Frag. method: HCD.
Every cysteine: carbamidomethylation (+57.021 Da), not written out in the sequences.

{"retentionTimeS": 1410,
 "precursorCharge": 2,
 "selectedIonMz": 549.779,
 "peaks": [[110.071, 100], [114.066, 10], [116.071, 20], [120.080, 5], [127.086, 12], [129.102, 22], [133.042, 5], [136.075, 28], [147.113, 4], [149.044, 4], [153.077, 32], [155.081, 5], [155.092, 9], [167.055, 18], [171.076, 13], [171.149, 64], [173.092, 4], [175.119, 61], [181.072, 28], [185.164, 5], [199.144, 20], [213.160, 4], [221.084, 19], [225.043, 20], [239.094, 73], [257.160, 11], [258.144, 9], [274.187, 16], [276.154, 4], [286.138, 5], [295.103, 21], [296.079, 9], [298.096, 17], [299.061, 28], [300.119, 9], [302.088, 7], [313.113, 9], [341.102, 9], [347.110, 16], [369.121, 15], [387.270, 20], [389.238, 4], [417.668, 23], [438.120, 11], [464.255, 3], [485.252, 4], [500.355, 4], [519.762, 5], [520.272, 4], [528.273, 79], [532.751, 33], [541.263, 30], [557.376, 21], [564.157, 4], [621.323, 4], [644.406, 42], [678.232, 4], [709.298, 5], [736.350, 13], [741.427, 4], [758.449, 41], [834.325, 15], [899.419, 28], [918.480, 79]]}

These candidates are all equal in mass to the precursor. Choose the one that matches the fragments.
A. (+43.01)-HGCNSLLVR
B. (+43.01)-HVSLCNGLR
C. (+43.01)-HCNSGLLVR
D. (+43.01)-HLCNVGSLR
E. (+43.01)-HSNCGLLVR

(C)
The matched b and y ions number 6 for A, 3 for B, 10 for C, 3 for D and 7 for E.

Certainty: 0.99
Ion assignments:
110.07	imm(H)
133.04	imm(C(cam))
153.08	a1
175.12	y1
181.07	b1
185.16	LV-CO internal
213.16	LV internal
257.16	y2-NH3
258.14	SGL internal
274.19	y2
341.10	b2
387.27	y3
438.12	b3-NH3
500.36	y4
541.26	precursor-NH3++
557.38	y5
644.41	y6
741.43	y7-NH3
758.45	y7
918.48	y8